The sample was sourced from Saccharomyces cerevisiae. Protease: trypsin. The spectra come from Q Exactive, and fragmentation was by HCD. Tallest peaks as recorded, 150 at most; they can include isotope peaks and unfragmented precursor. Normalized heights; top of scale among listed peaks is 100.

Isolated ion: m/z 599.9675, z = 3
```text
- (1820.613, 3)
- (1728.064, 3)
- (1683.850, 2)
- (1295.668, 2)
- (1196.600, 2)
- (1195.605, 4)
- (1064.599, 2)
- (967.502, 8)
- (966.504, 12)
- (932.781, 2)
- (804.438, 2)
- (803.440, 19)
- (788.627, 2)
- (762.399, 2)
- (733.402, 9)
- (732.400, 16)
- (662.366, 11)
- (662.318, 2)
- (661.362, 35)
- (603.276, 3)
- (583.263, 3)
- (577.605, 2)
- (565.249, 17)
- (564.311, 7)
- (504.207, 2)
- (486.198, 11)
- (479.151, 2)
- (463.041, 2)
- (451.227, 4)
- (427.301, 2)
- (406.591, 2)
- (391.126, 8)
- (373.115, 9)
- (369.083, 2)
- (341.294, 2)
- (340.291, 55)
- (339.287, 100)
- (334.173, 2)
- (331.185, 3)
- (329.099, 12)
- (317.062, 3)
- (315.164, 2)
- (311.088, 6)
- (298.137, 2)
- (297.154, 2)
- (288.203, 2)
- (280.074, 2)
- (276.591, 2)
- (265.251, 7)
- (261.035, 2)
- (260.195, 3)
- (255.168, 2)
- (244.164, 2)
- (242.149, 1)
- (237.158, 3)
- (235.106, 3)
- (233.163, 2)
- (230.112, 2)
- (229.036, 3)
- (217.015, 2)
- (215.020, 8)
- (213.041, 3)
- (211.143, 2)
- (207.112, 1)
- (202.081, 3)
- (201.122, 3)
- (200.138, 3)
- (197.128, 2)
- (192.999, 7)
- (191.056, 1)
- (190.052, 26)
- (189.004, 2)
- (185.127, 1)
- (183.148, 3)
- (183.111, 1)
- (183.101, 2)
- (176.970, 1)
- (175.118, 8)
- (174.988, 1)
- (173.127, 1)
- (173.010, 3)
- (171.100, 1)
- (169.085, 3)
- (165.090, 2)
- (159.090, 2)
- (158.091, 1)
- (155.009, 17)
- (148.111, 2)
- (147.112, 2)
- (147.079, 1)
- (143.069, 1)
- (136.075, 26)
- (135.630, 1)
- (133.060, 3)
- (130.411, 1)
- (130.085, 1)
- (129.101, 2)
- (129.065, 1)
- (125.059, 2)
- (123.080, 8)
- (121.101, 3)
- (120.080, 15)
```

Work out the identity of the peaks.
120.080 Imm-F, 136.075 Imm-Y, 158.091 y1-NH3, 175.118 y1, 190.052 b1, 191.056 b1 isotope, 297.154 int. NSL-H2O, 315.164 int. NSL, 331.185 y5²⁺, 373.115 b3-H2O, 391.126 b3, 451.227 y3, 486.198 b4-H2O, 504.207 b4, 564.311 y4, 603.276 b5, 661.362 y5, 662.366 y5 isotope, 732.400 y6, 733.402 y6 isotope, 803.440 y7, 804.438 y7 isotope, 966.504 y8, 967.502 y8 isotope, 1195.605 y10, 1196.600 y10 isotope

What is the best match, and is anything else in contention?
(+42.01)-M(+15.99)NSLVTQYAAPLFER - almost certain, 99%

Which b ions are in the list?
b1, b3, b4 and b5.

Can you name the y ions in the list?
y1, y3, y4, y5, y6, y7, y8 and y10.